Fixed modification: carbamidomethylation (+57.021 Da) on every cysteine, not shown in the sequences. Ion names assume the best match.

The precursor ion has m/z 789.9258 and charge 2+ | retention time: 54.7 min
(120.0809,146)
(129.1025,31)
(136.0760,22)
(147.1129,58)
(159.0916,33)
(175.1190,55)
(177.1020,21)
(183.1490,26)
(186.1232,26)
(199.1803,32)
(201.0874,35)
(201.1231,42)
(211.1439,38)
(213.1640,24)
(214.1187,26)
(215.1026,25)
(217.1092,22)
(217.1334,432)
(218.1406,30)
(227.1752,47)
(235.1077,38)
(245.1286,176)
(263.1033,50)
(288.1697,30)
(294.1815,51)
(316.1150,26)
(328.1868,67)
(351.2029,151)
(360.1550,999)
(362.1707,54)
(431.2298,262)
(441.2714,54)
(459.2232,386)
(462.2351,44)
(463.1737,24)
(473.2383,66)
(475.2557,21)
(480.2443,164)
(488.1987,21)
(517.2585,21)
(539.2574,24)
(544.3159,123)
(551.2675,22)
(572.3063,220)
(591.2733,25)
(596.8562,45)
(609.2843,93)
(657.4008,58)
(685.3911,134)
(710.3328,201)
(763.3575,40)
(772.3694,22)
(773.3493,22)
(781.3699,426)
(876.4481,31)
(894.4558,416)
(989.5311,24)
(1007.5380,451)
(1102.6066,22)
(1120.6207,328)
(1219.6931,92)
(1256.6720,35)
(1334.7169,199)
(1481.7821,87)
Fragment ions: y1 147.1129, y4 539.2574, y6 710.3328, y8 894.4558, y9 1007.5380, y12 1334.7169, b2 245.1286, b4 473.2383, b5 572.3063, b6 685.3911, y1-H2O 129.1025, a2 217.1334, a5 544.3159, a6 657.4008, int(EVV) 328.1868, int(LEVV) 441.2714, imm. F 120.0809
Possible sequences:
1) MLEVVLAIGNFMNK [70%]
2) MLEVVLIAGNFMNK [25%]
These differ by one swap of neighbours.
Measured neutral mass: 1577.837 Da

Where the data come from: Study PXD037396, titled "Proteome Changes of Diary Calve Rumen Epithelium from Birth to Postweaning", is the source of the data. The sample is from Bos taurus. The sample: strain: Holstein; material: rumen epithelium. Proteolytic enzyme: trypsin. The instrument was Q Exactive HF, and the fragmentation method was HCD.